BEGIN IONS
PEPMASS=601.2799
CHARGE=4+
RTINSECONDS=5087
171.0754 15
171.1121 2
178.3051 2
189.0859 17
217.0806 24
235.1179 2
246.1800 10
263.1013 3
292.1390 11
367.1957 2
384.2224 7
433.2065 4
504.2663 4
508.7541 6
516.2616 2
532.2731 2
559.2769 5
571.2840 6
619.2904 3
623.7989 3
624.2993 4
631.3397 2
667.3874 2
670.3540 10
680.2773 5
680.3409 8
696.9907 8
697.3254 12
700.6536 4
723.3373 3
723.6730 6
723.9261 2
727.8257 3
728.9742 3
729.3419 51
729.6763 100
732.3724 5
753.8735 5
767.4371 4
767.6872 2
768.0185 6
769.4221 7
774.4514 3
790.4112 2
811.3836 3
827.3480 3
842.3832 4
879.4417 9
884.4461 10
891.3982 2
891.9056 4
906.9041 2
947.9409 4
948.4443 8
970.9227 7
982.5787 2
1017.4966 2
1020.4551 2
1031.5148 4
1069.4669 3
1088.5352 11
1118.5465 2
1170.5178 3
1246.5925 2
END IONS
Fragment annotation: 729.6763: y17³⁺ iso1, 729.3419: y17³⁺, 217.0806: b2, 189.0859: a2, 697.3254: y16³⁺ iso1, 246.1800: y2, 879.4417: y7, 680.3409: y11²⁺, 696.9907: y16³⁺, 508.7541: y8²⁺, 768.0185: y18³⁺ iso1, 680.2773: PH[+57.0215]LC[+57.0215]D internal, 559.2769: y9²⁺, 732.3724: y6, 753.8735: y12²⁺, 504.2663: y4, 891.9056: y14²⁺ iso1, 624.2993: y10²⁺ iso1, 947.9409: y15²⁺, 623.7989: y10²⁺, 811.3836: y13²⁺, 827.3480: PH[+57.0215]LC[+57.0215]DF internal, 619.2904: y5, 891.3982: y14²⁺, 767.6872: y18³⁺, 1246.5925: y10
Candidate: TDPH[+57.0215]LC[+57.0215]DFLETHFLDEEVK - 0.70; or [+57.0215]-TDPHLC[+57.0215]DFLETHFLDEEVK - 0.15

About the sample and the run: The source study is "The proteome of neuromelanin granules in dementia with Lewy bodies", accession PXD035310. Sample organism: Homo sapiens. The digest was prepared with trypsin. The instrument in this experiment was Orbitrap Fusion Lumos; ions were fragmented by HCD.